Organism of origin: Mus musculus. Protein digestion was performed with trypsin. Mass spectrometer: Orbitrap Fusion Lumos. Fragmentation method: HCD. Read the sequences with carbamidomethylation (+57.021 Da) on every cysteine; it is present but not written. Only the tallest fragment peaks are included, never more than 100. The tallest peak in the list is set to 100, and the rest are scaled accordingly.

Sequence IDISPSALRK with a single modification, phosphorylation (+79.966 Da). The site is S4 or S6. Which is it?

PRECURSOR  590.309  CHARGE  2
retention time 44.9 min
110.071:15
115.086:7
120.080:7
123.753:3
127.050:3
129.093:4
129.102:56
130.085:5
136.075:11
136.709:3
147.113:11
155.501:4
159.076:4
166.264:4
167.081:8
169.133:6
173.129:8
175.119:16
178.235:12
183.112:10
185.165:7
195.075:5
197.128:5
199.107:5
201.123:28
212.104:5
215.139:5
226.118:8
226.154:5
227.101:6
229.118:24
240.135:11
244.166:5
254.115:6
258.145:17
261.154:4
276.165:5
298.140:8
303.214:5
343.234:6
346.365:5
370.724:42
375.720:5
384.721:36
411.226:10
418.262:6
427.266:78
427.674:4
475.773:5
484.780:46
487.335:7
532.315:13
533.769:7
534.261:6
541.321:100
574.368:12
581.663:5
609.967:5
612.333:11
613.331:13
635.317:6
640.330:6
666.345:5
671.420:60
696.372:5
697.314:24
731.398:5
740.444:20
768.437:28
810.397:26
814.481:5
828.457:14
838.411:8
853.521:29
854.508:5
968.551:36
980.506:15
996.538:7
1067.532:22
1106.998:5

Result: site S4, IDIS(ph)PSALRK. The ion evidence from y5 at 574.368 and y6 at 671.420 matches a modified S4 and not a modification on S6.

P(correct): 99%
Peak annotations:
y1: 147.11
y2: 303.21
y4: 487.34
y5: 574.37
y6: 671.42
y7: 838.41
y9²⁺: 533.77
b2: 229.12
y1-H2O: 129.10
y1-NH3: 130.09
y7-H3PO4: 740.44
y7-H3PO4²⁺: 370.72
y8-H3PO4: 853.52
y8-H3PO4²⁺: 427.27
y9-H3PO4: 968.55
y9-H3PO4²⁺: 484.78
b4-H3PO4: 411.23
b7-H3PO4: 666.35
a2: 201.12
precursor-H3PO4²⁺: 541.32
int(SA): 159.08